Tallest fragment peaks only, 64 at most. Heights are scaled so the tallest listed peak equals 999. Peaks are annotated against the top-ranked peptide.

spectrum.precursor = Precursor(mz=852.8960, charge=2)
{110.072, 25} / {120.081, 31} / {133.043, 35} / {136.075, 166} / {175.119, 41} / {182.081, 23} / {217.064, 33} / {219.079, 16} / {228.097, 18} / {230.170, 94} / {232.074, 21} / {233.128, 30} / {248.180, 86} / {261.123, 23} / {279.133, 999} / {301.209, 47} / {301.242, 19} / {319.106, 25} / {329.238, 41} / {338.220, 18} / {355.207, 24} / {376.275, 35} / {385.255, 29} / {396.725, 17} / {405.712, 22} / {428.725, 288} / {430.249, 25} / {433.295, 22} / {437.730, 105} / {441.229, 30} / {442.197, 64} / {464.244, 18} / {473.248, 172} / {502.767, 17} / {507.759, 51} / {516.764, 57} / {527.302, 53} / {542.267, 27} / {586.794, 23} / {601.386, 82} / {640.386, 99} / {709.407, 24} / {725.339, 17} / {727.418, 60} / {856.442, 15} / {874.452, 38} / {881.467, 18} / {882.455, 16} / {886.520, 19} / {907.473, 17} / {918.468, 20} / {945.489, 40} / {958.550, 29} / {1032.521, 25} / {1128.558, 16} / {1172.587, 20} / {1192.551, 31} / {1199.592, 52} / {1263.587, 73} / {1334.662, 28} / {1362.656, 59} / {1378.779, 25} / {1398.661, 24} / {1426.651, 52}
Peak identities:
182.08: y1+ +Y
279.13: y2+ +P
442.20: y3+ +Y
301.21: b1+ +[TMT6plex]-A
527.30: b3+ +PE
640.39: b4+ +L
727.42: b5+ +S
874.45: b6+ +M[Oxidation]
945.49: b7+ +A
1032.52: b8+ +S
1192.55: b9+ +C[Carbamidomethyl]
1263.59: b10+ +A
1426.65: b11+ +Y
261.12: y2-H2O+
709.41: b5-H2O+
856.44: b6-H2O+
1128.56: b9-CH4SO+
1199.59: b10-CH4SO+
1362.66: b11-CH4SO+
1398.66: a11+
219.08: int. M[Oxidation]A
232.07: int. C[Carbamidomethyl]A
319.11: int. ASC[Carbamidomethyl]
133.04: imm. C(cam)
136.08: imm. Y
230.17: tag ion
First choice: [TMT6plex]-APELSM[Oxidation]ASC[Carbamidomethyl]AYPY, 99%
PTMs: a TMT 6/10/11-plex tag on the N-terminus, oxidation on M6 and carbamidomethylation on C9
Backbone bonds with an ion: 11 of 12
Neutral mass: 1703.777 Da
Specificity: one end was not made by the enzyme

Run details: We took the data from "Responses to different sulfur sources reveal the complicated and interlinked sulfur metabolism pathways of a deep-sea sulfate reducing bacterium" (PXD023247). Biological source: Oceanidesulfovibrio marinus. The sample: run type: fraction series; strain: CS1; material: cells. The sample was digested using trypsin. The peptide ions were fragmented by HCD; the mass spectrometer was Q Exactive Plus.